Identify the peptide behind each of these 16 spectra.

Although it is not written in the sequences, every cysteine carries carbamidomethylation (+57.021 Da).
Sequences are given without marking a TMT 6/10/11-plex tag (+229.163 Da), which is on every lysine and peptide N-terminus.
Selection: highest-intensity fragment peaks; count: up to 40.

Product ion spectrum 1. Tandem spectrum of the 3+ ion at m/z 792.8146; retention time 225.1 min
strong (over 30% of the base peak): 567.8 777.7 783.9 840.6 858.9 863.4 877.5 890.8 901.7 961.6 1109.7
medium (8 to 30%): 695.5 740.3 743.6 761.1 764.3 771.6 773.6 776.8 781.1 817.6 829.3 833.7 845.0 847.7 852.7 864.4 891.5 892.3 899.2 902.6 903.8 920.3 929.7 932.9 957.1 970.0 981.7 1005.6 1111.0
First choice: AILSYLAAKYNLYGK picked at isotope +1 (90%)
Peak identities: 695.5 = b9++; 743.6 = y9++; 777.7 = b5; 890.8 = b6 or b12++; 981.7 = y13++

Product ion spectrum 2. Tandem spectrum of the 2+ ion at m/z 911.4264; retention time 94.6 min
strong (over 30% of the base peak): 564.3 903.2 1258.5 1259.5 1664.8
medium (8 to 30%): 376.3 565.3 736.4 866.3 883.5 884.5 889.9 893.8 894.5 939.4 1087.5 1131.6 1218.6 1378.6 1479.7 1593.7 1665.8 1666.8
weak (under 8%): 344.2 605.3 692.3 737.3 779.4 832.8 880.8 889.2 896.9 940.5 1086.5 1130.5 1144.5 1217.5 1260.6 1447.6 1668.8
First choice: NTCSSCFGDSTK (99%)
Peak identities: 344.2 = b1; 376.3 = y1; 564.3 = y3; 565.3 = y3 iso1; 605.3 = b3; 692.3 = b4; 736.4 = y5; 737.3 = y5 iso1; 779.4 = b5; 866.3 = y6-NH3; 883.5 = y6; 939.4 = b6; 940.5 = b6 iso1; 1086.5 = b7; 1130.5 = y8; 1217.5 = y9; 1258.5 = b9

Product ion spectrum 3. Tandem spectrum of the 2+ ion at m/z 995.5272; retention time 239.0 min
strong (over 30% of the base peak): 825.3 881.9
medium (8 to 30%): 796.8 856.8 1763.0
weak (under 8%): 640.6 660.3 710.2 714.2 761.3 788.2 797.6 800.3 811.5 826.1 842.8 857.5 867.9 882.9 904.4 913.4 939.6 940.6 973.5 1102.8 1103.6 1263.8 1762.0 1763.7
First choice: LLNQLQYCEEAGIPL (90%)
Peak identities: 1102.8 = b7; 1103.6 = b7 iso1; 1762.0 = b13

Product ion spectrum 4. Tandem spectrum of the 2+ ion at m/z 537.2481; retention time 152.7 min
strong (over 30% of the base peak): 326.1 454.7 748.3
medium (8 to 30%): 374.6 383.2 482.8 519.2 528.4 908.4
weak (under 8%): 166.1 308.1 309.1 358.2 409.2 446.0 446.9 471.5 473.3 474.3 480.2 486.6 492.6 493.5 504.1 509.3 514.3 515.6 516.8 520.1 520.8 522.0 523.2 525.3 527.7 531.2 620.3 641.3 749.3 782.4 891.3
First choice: GADFQCF (98%)
Peak identities: 166.1 = y1; 308.1 = y2-H2O; 326.1 = y2; 358.2 = b2; 473.3 = b3; 528.4 = p-H2O++; 620.3 = b4; 748.3 = b5; 749.3 = b5 iso1; 891.3 = b6-NH3; 908.4 = b6

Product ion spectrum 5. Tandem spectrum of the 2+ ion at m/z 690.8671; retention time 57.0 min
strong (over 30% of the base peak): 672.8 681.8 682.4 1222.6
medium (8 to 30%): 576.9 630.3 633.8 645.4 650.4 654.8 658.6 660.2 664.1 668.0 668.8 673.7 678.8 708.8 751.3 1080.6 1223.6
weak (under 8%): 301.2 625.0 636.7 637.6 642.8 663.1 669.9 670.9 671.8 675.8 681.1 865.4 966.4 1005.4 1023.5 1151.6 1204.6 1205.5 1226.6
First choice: ANTNTCNK (99%)
Peak identities: 301.2 = b1; 630.3 = b4; 650.4 = y3; 681.8 = p-H2O++; 751.3 = y4; 865.4 = y5; 966.4 = y6; 1005.4 = b7; 1080.6 = y7

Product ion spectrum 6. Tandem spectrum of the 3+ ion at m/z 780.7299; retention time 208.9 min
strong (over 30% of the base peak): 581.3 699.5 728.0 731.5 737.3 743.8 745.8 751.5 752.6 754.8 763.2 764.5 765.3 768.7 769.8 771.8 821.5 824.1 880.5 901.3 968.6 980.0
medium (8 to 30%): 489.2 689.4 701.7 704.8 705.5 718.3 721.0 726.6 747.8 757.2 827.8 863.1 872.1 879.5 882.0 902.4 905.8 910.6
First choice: CVPLSDPDSNFQGLQAHLL (90%)
Peak identities: 489.2 = b2; 581.3 = y5; 699.5 = b4; 731.5 = b11++; 751.5 = y7; 821.5 = y15++; 824.1 = b13++; 879.5 = y8; 880.5 = b14++; 901.3 = b6; 902.4 = b6 iso1; 980.0 = b16++

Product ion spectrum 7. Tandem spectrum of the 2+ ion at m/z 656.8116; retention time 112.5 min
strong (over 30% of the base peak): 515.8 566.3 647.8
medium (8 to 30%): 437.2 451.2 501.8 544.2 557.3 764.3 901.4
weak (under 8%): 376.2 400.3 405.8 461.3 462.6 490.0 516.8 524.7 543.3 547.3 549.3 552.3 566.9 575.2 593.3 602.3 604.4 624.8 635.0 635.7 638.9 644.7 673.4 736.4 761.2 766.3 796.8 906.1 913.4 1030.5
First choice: AVFGCHETY (99%)
Peak identities: 400.3 = b2; 451.2 = b6++; 515.8 = b7++; 547.3 = b3; 549.3 = y4; 557.3 = b8-H2O++; 566.3 = b8++; 604.4 = b4; 647.8 = p-H2O++; 764.3 = b5; 766.3 = y6; 901.4 = b6; 913.4 = y7; 1030.5 = b7

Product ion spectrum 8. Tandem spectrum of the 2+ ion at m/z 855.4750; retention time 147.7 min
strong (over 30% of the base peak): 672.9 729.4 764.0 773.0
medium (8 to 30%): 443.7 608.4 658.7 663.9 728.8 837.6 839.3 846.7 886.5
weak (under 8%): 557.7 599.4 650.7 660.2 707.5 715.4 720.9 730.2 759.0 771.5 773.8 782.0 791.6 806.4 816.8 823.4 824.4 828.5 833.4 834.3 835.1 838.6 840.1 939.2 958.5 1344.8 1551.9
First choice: AKLDNNTELSF (99%)
Peak identities: 608.4 = b7++; 658.7 = b2; 663.9 = b8-H2O++; 672.9 = b8++; 729.4 = b9++; 764.0 = b10-H2O++; 771.5 = b3; 773.0 = b10++; 806.4 = y7-H2O; 824.4 = y7; 846.7 = p-H2O++; 886.5 = b4; 1344.8 = b8

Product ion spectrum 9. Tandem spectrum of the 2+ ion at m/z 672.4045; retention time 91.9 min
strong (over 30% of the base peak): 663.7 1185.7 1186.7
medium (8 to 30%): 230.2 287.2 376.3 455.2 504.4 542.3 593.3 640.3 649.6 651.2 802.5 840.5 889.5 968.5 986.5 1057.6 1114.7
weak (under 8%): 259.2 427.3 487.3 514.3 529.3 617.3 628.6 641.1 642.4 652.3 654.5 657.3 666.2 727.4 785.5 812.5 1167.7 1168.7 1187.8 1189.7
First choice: GPASQGLQK (99%)
Peak identities: 259.2 = a1; 287.2 = b1; 376.3 = y1; 427.3 = a3; 455.2 = b3; 487.3 = y2-NH3; 504.4 = y2; 514.3 = a4; 529.3 = y8++; 542.3 = b4; 617.3 = y3; 642.4 = a5; 663.7 = p-H2O++; 727.4 = b6; 785.5 = y5-NH3; 802.5 = y5; 812.5 = a7; 840.5 = b7; 889.5 = y6; 968.5 = b8; 1057.6 = y8

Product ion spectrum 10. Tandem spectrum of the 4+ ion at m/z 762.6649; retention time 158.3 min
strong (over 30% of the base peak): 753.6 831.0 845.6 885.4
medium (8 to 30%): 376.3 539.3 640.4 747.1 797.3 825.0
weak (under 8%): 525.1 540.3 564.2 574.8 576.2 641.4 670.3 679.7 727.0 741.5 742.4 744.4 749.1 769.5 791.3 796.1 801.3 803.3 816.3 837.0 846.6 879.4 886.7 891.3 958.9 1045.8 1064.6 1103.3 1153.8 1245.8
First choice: TESVFKEPTLVPESSDTTTYK picked at isotope +1 (99%)
Peak identities: 376.3 = y1; 539.3 = y2; 540.3 = y2 iso1; 640.4 = y3; 641.4 = y3 iso1; 741.5 = y4; 796.1 = b10++; 801.3 = y17+++; 845.6 = b11++; 885.4 = b12-H2O++ or b12-NH3++; 1103.3 = b16++; 1153.8 = b17++; 1245.8 = b19-H2O++

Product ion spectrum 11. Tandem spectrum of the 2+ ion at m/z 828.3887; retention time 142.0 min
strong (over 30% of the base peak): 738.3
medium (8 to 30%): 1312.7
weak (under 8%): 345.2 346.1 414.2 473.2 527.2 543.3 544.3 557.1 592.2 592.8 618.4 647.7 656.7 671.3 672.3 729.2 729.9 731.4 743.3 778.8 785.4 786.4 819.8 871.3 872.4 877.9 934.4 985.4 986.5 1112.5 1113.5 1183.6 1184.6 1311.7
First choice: ALEQNPDDAQYY (90%)
Peak identities: 345.2 = y2; 414.2 = b2; 473.2 = y3; 543.3 = b3; 544.3 = y4; 671.3 = b4; 785.4 = b5; 871.3 = y7; 1112.5 = b8; 1113.5 = y9; 1183.6 = b9; 1311.7 = b10

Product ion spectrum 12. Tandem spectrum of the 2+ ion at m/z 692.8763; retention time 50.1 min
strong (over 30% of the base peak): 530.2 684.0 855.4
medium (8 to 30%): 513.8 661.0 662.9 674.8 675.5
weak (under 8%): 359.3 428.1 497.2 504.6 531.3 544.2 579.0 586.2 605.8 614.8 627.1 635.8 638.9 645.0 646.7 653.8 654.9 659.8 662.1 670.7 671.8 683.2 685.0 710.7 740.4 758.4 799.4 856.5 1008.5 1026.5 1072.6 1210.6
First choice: EARPGN(deam)GQAVR (98%)
Peak identities: 359.3 = b1; 513.8 = y10++; 530.2 = y5; 531.3 = y5 iso1; 586.2 = b3; 683.2 = b4; 684.0 = p-H2O++; 740.4 = b5; 799.4 = y8; 855.4 = b6; 856.5 = b6 iso1; 1008.5 = y10-H2O; 1026.5 = y10; 1210.6 = b10

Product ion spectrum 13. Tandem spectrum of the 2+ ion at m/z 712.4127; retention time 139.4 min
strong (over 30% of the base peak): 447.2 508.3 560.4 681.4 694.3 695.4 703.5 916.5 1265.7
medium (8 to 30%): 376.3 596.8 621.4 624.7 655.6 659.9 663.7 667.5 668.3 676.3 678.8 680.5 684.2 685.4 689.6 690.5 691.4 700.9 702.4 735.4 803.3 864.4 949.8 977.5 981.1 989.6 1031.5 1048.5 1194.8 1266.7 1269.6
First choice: YDLNEIAK (99%)
Peak identities: 376.3 = y1; 447.2 = y2; 508.3 = b2; 560.4 = y3; 621.4 = b3; 689.6 = y4; 703.5 = p-H2O++; 735.4 = b4; 803.3 = y5; 864.4 = b5; 916.5 = y6; 977.5 = b6; 1031.5 = y7 or b7-NH3; 1048.5 = b7

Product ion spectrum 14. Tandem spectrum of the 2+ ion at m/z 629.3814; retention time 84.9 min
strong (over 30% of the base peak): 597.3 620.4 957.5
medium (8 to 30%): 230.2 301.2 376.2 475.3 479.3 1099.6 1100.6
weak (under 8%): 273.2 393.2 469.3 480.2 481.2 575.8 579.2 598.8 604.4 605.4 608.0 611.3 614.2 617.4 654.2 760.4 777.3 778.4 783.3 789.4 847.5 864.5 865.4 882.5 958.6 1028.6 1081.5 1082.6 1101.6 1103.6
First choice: APAGQEVK (98%)
Peak identities: 273.2 = a1; 301.2 = b1; 376.2 = y1; 469.3 = b3; 475.3 = y2; 479.3 = y7++; 604.4 = y3; 620.4 = p-H2O++; 654.2 = b5; 783.3 = b6; 789.4 = y5; 864.5 = b7-H2O; 865.4 = b7-NH3; 882.5 = b7; 957.5 = y7; 958.6 = y7 iso1

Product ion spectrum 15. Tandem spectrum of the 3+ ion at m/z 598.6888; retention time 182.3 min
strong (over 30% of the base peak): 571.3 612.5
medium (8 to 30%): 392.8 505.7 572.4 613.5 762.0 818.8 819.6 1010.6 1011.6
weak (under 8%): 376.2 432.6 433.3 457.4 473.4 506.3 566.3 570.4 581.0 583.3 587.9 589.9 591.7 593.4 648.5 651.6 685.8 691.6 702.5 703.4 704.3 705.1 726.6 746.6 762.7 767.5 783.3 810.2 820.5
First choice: LLN(deam)GRPPLGFLNPR (98%)
Peak identities: 392.8 = b5++; 457.4 = y8++; 505.7 = y9++; 571.3 = b3; 572.4 = b3 iso1; 612.5 = y11++; 648.5 = b10++; 703.4 = y6; 705.1 = b11++; 726.6 = y13++; 762.0 = b12++; 767.5 = b5-NH3; 1010.6 = y9; 1011.6 = y9 iso1

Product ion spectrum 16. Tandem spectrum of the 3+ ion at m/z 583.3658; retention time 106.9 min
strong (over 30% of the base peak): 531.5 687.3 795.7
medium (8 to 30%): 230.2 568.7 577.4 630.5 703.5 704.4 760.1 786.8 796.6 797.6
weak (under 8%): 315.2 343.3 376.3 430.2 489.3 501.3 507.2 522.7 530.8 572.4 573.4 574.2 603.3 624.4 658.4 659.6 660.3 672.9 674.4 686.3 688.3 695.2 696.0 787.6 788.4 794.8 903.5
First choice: LSAADKTNIK (99%)
Peak identities: 315.2 = a1; 343.3 = b1; 376.3 = y1; 430.2 = b2; 489.3 = y2; 501.3 = b3; 531.5 = y5++; 572.4 = b4; 573.4 = b7++; 577.4 = p-H2O+++; 603.3 = y3; 624.4 = y7++; 630.5 = b8++; 687.3 = b5 or b9++; 703.5 = y9++; 704.4 = y4

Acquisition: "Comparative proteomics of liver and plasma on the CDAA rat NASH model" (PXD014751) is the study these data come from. Taxonomy: Rattus norvegicus. Conditions of this sample: strain: Han Wistar (RjHan:WI); time: 12 weeks on diet; diet: CDAA and CSAA animals mixed in one TMT plex. Protease: trypsin. Acquired on Orbitrap Fusion Lumos with CID. Fragment masses are of low resolution, good to about 0.5 m/z.